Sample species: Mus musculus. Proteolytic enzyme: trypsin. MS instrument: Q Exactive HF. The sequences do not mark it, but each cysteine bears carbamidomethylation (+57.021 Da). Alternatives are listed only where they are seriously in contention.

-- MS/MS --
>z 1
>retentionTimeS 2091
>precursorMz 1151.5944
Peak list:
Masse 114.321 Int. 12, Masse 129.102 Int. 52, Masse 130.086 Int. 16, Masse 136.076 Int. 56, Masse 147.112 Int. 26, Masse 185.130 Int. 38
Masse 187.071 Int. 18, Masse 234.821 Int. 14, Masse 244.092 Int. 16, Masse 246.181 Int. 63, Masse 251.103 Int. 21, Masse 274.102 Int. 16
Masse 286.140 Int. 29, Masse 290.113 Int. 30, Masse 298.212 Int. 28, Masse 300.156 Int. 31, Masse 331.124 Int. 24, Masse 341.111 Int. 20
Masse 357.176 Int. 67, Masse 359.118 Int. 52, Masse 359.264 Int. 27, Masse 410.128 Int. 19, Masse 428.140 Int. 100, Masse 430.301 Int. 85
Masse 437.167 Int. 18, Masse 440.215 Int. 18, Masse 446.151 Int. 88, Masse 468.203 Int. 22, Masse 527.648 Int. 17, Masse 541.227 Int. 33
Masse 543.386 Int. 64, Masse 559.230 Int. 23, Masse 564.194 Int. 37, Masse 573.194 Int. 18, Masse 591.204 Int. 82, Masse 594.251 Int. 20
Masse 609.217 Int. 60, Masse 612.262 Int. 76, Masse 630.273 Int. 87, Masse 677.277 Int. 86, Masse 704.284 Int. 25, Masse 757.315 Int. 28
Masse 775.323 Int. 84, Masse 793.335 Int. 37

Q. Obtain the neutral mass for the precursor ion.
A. That works out to 1150.587 Da: (m/z − 1.00728) × 1.

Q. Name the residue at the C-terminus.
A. It is lysine (K).

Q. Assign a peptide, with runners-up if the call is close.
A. YSGEGDLAIVK
Confidence: very strong, 99%

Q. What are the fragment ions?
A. 147.11 is y1; 246.18 is y2; 359.26 is y3; 430.30 is y4; 543.39 is y5; 251.10 is b2; 437.17 is b4; 609.22 is b6; 793.34 is b8; 129.10 is y1-H2O; 591.20 is b6-H2O; 704.28 is b7-H2O; 775.32 is b8-H2O; 244.09 is int GEG; 274.10 is int SGE; 286.14 is int GDL; 298.21 is int LAI; 300.16 is int DLA; 331.12 is int SGEG; 357.18 is int GDLA; 359.12 is int GEGD; 136.08 is imm Y

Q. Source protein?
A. Glutamyl endopeptidase (sspA, P0C1U8, Staphylococcus aureus), residues 156 to 166.

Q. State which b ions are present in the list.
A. b2, b4, b6 and b8.

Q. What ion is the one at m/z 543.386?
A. m/z 543.386 corresponds to y5, i.e. the last 5 residues (LAIVK), charge 1+.